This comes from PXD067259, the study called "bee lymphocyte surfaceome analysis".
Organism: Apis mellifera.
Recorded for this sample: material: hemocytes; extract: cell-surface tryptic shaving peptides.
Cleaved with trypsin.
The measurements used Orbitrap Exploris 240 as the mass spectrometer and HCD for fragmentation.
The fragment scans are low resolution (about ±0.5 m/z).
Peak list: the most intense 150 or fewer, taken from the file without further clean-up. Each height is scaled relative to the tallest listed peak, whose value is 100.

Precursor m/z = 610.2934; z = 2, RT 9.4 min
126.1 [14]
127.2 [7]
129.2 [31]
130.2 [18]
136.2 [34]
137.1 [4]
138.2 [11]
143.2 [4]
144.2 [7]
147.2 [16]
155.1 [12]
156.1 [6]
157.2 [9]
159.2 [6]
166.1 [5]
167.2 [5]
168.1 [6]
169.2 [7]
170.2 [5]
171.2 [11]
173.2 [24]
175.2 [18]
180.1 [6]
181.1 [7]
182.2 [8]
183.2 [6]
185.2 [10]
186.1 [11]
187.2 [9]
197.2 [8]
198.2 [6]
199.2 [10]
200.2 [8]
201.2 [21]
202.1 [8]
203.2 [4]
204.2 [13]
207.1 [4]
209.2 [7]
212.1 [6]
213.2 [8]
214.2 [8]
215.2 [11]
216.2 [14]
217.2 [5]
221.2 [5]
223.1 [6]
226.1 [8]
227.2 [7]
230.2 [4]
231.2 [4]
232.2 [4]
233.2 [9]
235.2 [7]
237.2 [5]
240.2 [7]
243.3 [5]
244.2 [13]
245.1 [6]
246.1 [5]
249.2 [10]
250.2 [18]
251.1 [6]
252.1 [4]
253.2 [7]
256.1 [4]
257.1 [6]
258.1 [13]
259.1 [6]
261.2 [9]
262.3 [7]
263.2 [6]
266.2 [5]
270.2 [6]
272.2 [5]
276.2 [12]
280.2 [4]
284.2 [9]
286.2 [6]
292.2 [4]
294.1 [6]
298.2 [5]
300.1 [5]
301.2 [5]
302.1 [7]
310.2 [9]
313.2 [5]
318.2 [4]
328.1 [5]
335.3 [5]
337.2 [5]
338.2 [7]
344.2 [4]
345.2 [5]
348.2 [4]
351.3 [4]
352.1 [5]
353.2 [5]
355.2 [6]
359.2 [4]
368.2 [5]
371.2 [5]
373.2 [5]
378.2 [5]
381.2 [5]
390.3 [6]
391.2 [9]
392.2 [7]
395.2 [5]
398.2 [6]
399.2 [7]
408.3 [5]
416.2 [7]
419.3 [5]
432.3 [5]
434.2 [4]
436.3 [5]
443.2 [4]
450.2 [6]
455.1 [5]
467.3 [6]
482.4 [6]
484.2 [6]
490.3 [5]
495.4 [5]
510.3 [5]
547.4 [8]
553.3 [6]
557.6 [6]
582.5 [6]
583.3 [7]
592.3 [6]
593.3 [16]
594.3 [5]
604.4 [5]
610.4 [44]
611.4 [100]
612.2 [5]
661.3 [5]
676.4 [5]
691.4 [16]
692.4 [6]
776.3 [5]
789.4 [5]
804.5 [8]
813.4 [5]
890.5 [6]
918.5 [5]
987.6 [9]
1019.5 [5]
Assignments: 147.2 y1 +K; 276.2 y2 +E; 391.2 y3 +D; 490.3 y4 +V; 604.4 y5 +N; 691.4 y6 +S; 804.5 y7 +I; 918.5 y8 +N; 1019.5 y9 +T; 201.2 b2 +AE; 302.1 b3 +T; 416.2 b4 +N; 129.2 y1-H2O; 284.2 b3-H2O; 398.2 b4-H2O; 399.2 b4-NH3; 173.2 a2; 692.4 y6+i
Best match: AETNISNVDEK
Chance of being right: 99%
Mods: none | Elemental formula: C49H82N14O22 | Monoisotopic mass: 1218.5728 Da | Error: -0.5 ppm